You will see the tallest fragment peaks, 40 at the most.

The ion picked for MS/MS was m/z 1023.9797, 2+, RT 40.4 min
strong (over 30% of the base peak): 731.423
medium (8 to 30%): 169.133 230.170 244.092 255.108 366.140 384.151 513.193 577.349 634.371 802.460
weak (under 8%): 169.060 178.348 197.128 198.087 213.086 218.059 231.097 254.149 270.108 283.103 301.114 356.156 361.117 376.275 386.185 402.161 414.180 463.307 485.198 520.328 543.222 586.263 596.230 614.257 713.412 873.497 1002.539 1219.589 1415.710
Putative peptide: (ac)-SGGGTETPVGC(cam)EAAPGGGSK(tmt), very strong
Mods: acetylation on the N-terminus, carbamidomethylation on C11 and a TMT 6/10/11-plex tag on K20 | Formula: C80[13C]4H136N23[15N]O33S | Monoisotopic mass: 2045.9527 Da | Mass error: -3.8 ppm | Explained intensity: 88% | Cleavages seen: 14 of 19 | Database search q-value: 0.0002 | Organism: Homo sapiens | Precursor neutral mass: 2045.945 Da
Identified fragments:
ion	m/z
y6	731.423
y7	802.460
b5-H2O	384.151
whole tag	230.170
y5	634.371
b3	244.092
PV-CO internal	169.133
b6-H2O	513.193
y4	577.349
y1	376.275
y8	873.497
b4	301.114
y11	1219.589
b5	402.161
PVG internal	254.149
y3	520.328
TE-H2O internal	213.086
GC(cam) internal	218.059
PGGGS internal	356.156
y6-H2O	713.412
b4-H2O	283.103
y2	463.307
PV internal	197.128
PVGC(cam)E internal	543.222
TE internal	231.097
b2-H2O	169.060
y13	1415.710
PVGC(cam) internal	414.180
C(cam)EA internal	361.117
y9	1002.539
PVGC(cam)EA internal	614.257

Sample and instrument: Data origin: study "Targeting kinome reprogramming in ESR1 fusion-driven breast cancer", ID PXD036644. Species in the dataset: Homo sapiens and Mus musculus. The sample: material: patient-derived xenograft tumor; clinical group: ER-positive breast cancer; fraction: 04. Protein digestion was performed with trypsin. Run on LTQ Orbitrap, fragmented with HCD.